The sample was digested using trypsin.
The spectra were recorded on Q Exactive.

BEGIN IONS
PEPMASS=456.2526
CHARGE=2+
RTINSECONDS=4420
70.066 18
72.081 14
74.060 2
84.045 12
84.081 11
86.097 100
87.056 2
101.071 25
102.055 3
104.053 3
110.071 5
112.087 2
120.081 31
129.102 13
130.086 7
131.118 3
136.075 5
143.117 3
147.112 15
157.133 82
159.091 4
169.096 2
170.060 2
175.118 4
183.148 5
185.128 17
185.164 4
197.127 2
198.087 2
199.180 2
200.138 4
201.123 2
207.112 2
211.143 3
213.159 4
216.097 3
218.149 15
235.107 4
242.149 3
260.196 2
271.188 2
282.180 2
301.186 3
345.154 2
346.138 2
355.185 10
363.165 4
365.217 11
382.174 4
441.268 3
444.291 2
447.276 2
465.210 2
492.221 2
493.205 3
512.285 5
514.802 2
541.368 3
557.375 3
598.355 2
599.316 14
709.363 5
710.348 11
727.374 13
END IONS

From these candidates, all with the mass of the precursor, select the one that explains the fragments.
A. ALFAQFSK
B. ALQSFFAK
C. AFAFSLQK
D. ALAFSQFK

B. Matched ions (b and y): 3 for A, 7 for B, 1 for C and 3 for D.

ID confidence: very high
Annotated peaks: [(84.045, "immonium Q-NH3"), (84.081, "immonium K-NH3"), (86.097, "immonium L/I"), (101.071, "immonium Q"), (120.081, "immonium F"), (129.102, "y1-H2O"), (130.086, "y1-NH3"), (147.112, "y1"), (157.133, "a2"), (185.128, "b2"), (198.087, "int(QS-H2O)"), (200.138, "y2-H2O"), (201.123, "y2-NH3"), (207.112, "int(SF-CO)"), (216.097, "int(QS)"), (218.149, "y2"), (235.107, "int(SF)"), (242.149, "int(LQ)"), (345.154, "int(QSF-H2O)"), (355.185, "y6-H2O 2+"), (363.165, "int(QSF)"), (365.217, "y3"), (382.174, "int(SFF)"), (512.285, "y4"), (599.316, "y5"), (709.363, "y6-H2O"), (710.348, "y6-NH3"), (727.374, "y6")]